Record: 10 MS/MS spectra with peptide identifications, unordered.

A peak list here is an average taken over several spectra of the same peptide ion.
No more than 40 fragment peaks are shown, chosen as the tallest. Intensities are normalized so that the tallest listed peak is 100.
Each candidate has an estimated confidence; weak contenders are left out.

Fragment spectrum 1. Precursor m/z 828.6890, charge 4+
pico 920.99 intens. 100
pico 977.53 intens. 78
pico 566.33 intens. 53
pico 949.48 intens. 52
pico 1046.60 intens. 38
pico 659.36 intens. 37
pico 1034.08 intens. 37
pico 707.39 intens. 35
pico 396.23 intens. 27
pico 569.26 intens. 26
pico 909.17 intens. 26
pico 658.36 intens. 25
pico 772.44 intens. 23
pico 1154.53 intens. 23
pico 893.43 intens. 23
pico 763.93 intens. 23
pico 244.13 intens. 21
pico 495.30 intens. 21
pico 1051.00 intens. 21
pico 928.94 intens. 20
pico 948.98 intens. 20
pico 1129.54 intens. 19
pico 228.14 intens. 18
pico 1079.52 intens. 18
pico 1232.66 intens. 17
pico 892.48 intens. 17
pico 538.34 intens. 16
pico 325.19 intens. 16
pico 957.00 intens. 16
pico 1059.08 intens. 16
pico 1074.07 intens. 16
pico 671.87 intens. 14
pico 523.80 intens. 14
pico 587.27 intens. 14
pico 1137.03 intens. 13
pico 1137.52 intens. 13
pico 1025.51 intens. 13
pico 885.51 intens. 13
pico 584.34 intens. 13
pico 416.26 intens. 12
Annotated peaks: y3 +QIR 416.26, y12²⁺ 671.87, y13²⁺ +A 707.39, y14²⁺ +L 763.93, y16²⁺ +EQ 892.48, y17²⁺ +G 920.99, y18²⁺ +L 977.53, y19²⁺ +I 1034.08, y25³⁺ 909.17, b5 587.27, b5-H2O 569.26, int(PGKYNV) 659.36
Suggested sequence: QTDLEPGKYNVILGEQLASQLGVNRGDQIR (confidence 0.90)

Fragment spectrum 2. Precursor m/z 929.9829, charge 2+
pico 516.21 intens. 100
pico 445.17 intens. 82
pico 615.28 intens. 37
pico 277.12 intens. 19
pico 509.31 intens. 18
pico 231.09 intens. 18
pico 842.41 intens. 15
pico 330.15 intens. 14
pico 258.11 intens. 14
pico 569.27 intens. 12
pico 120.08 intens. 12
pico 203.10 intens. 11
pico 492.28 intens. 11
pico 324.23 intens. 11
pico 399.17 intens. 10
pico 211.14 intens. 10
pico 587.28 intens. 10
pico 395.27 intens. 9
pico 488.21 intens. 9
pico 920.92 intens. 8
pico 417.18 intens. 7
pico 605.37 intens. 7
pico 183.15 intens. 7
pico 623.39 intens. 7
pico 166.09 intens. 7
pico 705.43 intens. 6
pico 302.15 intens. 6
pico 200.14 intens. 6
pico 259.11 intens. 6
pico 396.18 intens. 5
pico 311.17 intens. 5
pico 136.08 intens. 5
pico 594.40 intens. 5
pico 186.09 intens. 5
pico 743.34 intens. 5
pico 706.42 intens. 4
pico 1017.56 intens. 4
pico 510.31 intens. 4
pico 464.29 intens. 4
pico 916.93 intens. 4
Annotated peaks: y1 +F 166.09, y3 +TE 396.18, y9 1017.56, b2 +Q[Gln->pyro-Glu]F 259.11, b3 +A 330.15, b4 +D 445.17, b5 +A 516.21, b6 +V 615.28, b7 +Q 743.34, b8 +V 842.41, y2-H2O 277.12, a3 302.15, a4 417.18, a5 488.21, a6 587.28, int(PI-CO) 183.15, int(AN) 186.09, int(TE-CO) 203.10, int(PI) 211.14, int(TE) 231.09, int(ADA) 258.11, int(PIL) 324.23, int(PILA) 395.27, int(PILAN) 509.31, imm(F) 120.08, int(PILAN)+i 510.31
Suggested sequence: Q[Gln->pyro-Glu]FADAVQVPILANITEF (confidence 0.99)

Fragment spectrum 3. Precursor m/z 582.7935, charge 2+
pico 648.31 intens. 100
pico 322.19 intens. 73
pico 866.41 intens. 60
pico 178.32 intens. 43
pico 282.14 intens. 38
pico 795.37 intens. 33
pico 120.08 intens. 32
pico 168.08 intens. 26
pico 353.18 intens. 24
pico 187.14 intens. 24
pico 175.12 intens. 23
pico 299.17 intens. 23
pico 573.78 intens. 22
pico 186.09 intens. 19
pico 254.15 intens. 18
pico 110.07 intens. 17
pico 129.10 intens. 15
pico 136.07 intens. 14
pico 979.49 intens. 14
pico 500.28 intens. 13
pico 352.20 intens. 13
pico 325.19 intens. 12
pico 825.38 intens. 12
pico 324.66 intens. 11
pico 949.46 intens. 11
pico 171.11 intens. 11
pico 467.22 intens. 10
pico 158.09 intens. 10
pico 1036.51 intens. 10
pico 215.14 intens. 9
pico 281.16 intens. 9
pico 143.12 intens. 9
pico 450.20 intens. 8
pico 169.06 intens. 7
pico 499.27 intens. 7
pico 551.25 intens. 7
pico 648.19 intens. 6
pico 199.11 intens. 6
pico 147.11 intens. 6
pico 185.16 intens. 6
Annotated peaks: y1 +R 175.12, y2 +F 322.19, y4 +ND 551.25, y5 +P 648.31, y5²⁺ 324.66, y6 +F 795.37, y7 +A 866.41, y8 +I 979.49, y9 +G 1036.51, b2 +QG 186.09, b3 +I 299.17, b2-H2O 168.08, b2-NH3 169.06, b3-H2O 281.16, b3-NH3 282.14, b4-H2O 352.20, b4-NH3 353.18, b5-H2O 499.27, b8-H2O 825.38, a2 158.09, precursor-H2O²⁺ 573.78, int(GI-CO) 143.12, int(GI) 171.11, imm(F) 120.08
Suggested sequence: QGIAFPNDFR (confidence 0.99)

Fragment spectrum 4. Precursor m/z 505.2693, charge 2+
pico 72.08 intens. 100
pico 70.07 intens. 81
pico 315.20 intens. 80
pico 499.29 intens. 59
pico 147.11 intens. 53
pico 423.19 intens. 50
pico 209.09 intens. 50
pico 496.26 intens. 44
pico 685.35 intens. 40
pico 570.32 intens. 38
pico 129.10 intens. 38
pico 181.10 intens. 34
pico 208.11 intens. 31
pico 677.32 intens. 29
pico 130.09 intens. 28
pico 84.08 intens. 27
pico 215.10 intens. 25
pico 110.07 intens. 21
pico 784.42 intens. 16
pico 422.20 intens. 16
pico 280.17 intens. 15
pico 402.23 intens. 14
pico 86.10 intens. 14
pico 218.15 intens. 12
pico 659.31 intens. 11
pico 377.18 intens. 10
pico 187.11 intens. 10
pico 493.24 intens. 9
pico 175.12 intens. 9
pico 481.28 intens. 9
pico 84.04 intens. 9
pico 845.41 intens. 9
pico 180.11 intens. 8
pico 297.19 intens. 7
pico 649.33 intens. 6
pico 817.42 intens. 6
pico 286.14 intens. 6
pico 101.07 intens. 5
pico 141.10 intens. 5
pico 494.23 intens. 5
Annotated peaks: y1 +K 147.11, y2 +A 218.15, y3 +P 315.20, y4 +S 402.23, y5 +P 499.29, y6 +A 570.32, y7 +D 685.35, y8 +V 784.42, y1-H2O 129.10, y1-NH3 130.09, y5-H2O 481.28, b2-H2O 208.11, b2-NH3 209.09, b4-H2O 422.20, b4-NH3 423.19, b5-H2O 493.24, b5-NH3 494.23, b7-H2O 677.32, b9-H2O 845.41, a1 101.07, a3 297.19, precursor-H2O²⁺ 496.26, int(VD-CO) 187.11, int(VD) 215.10, int(VDA) 286.14, imm(P) 70.07, imm(V) 72.08, imm(Q-NH3) 84.04, imm(K-NH3) 84.08
Suggested sequence: QPVDAPSPAK (confidence 0.99)

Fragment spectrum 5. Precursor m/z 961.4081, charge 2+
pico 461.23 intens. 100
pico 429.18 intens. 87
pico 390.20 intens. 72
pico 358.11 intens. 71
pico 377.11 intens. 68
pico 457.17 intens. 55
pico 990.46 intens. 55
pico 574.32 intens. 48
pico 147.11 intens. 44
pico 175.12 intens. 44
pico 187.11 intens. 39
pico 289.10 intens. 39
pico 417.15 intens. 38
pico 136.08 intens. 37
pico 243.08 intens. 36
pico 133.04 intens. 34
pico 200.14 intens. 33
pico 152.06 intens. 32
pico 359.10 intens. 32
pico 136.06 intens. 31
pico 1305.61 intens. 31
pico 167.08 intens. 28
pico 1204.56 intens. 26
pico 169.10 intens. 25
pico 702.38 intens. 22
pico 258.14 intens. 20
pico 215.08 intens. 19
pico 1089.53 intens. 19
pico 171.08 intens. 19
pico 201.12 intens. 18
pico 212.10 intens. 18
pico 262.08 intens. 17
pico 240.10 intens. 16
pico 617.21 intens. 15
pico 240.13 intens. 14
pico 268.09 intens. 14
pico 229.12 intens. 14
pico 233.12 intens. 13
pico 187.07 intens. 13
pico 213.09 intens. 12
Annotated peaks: y1 +K 147.11, y4 +GGE 390.20, y5 +A 461.23, y6 +I 574.32, y7 +Q 702.38, y9 +C[Carbamidomethyl]Q 990.46, y10 +V 1089.53, y11 +D 1204.56, y12 +T 1305.61, b2 +Q[Gln->pyro-Glu]M 243.08, b3 +D 358.11, b4 +V 457.17, b5 +C[Carbamidomethyl] 617.21, y2-H2O 258.14, a2 215.08, a4 429.18, int(GE) 187.07, int(C[Carbamidomethyl]T) 262.08, int(C[Carbamidomethyl]Q) 289.10, int(C[Carbamidomethyl]TD-H2O) 359.10, int(C[Carbamidomethyl]TD) 377.11, int(C[Carbamidomethyl]QQ) 417.15, imm(C(cam)) 133.04
Suggested sequence: Q[Gln->pyro-Glu]MDVC[Carbamidomethyl]TDVC[Carbamidomethyl]QQIAGGEK (confidence 0.99)

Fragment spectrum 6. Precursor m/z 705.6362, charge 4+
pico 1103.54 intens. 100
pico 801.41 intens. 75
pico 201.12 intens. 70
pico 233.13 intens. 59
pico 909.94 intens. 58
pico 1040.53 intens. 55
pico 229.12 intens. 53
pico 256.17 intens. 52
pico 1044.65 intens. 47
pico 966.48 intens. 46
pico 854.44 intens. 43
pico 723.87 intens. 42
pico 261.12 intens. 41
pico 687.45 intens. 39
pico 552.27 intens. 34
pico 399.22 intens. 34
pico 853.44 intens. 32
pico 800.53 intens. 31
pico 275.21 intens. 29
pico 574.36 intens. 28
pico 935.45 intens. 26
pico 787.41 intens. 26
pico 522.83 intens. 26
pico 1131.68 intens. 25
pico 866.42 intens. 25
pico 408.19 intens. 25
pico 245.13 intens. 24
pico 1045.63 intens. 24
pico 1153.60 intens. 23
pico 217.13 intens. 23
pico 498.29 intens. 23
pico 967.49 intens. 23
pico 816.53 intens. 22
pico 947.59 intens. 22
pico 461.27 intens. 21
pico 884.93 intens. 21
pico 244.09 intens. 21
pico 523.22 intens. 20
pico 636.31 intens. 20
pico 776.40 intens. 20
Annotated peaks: y2 +KK 275.21, y4 +AD 461.27, y5 +L 574.36, y6 +L 687.45, y7 +I 800.53, y8 +F 947.59, y9 +P 1044.65, y9²⁺ 522.83, y10 +S 1131.68, b2 +PY 261.12, b3 +F 408.19, b13²⁺ 723.87, a2 233.13
Suggested sequence: PYFINKPETGAVELESPFILLADKK (confidence 0.90)

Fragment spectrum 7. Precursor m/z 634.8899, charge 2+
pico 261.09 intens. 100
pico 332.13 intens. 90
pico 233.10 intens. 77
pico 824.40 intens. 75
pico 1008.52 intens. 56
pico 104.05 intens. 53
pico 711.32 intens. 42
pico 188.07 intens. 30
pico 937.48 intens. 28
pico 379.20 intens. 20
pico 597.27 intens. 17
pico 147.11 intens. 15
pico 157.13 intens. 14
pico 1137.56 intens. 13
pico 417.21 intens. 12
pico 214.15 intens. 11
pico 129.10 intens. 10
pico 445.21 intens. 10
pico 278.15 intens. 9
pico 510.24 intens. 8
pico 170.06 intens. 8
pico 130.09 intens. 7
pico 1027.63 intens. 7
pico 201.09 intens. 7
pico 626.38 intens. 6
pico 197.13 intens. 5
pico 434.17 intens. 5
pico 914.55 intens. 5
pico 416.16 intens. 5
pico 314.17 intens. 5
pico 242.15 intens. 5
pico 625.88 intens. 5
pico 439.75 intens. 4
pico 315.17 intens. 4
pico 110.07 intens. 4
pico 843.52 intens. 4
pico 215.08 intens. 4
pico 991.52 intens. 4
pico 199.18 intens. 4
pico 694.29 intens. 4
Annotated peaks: y1 +K 147.11, y7 843.52, y8 +A 914.55, y9 +L 1027.63, b2 +QL 242.15, y1-H2O 129.10, y1-NH3 130.09, b8-H2O²⁺ 439.75, a2 214.15, precursor-H2O²⁺ 625.88, precursor-NH3²⁺ 626.38, imm(H) 110.07
Suggested sequence: QLLAYHVALIK (confidence 0.90)

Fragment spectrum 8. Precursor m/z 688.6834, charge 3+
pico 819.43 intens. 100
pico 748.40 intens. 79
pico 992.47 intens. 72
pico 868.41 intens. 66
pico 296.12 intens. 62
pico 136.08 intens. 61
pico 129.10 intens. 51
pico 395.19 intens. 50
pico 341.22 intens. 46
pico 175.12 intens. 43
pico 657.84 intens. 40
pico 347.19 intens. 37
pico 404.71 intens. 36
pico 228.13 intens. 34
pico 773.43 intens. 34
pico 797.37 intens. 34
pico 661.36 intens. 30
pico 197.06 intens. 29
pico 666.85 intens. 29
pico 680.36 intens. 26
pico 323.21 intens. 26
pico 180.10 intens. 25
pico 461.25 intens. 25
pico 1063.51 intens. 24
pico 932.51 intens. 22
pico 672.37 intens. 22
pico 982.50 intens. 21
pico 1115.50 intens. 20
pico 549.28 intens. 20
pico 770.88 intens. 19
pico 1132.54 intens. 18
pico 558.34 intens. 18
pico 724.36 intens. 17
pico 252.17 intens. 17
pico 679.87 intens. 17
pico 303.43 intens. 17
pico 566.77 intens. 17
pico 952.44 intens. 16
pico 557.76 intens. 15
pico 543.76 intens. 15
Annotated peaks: y1 +R 175.12, y4 +ASQ 461.25, y6 +LS 661.36, y7 +S 748.40, y8 +A 819.43, y9 +I 932.51, b10²⁺ 566.77, b9-NH3 952.44, b10-NH3 1115.50, b10-H2O²⁺ 557.76, imm(Y) 136.08
Suggested sequence: QQSPEKAEAYIASLSASQR (confidence 0.90)

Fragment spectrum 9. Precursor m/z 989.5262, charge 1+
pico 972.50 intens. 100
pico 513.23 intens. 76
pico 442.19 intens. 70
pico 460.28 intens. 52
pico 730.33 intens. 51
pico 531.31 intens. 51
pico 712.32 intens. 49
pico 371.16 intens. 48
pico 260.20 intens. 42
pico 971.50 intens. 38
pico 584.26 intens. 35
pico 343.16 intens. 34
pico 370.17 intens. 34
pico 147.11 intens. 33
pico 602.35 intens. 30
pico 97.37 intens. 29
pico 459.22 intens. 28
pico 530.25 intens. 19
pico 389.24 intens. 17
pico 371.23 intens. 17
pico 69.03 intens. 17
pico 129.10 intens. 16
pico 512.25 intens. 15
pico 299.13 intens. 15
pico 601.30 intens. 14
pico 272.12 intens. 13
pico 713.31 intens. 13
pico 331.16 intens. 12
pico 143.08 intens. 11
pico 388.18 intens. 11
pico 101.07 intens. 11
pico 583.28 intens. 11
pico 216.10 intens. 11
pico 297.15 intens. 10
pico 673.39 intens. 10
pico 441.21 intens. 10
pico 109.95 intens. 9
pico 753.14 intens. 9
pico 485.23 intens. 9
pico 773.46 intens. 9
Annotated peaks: y1 +K 147.11, y2 +I 260.20, y3 +E 389.24, y4 +A 460.28, y5 +A 531.31, y6 +A 602.35, y7 +A 673.39, b2 +QS 216.10, b4 +TA 388.18, b5 +A 459.22, b6 +A 530.25, b7 +A 601.30, b8 +E 730.33, y1-H2O 129.10, y3-H2O 371.23, b5-H2O 441.21, b5-NH3 442.19, b6-H2O 512.25, b6-NH3 513.23, b7-H2O 583.28, b7-NH3 584.26, b8-H2O 712.32, b8-NH3 713.31, a1 101.07, precursor-H2O 971.50, precursor-NH3 972.50, int(AA) 143.08, int(AAE) 272.12, int(STAA) 331.16, int(AAAE) 343.16
Suggested sequence: QSTAAAAEIK (confidence 0.99)

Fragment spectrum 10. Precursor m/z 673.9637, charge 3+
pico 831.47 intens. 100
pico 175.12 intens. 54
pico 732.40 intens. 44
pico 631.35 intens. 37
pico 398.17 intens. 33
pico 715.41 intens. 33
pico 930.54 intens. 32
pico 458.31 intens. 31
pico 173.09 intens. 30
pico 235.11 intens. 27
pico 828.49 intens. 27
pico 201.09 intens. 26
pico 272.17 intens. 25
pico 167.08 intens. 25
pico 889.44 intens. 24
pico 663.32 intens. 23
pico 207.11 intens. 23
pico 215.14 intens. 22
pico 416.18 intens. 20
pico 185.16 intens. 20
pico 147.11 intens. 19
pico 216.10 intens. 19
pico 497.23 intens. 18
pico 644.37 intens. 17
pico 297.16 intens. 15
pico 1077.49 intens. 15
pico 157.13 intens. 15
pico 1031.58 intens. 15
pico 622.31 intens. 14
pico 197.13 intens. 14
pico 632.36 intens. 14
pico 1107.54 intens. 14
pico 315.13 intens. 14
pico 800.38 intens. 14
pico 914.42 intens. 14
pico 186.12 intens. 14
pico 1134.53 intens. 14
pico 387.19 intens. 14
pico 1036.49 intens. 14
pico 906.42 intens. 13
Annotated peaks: y1 +R 175.12, y5 663.32, y6 +H 800.38, y7 +N 914.42, y8 +Y 1077.49
Suggested sequence: QMNSTSFFYNHSSQWR (confidence 0.90)

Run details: Organism(s): Escherichia coli. Fragmented using HCD.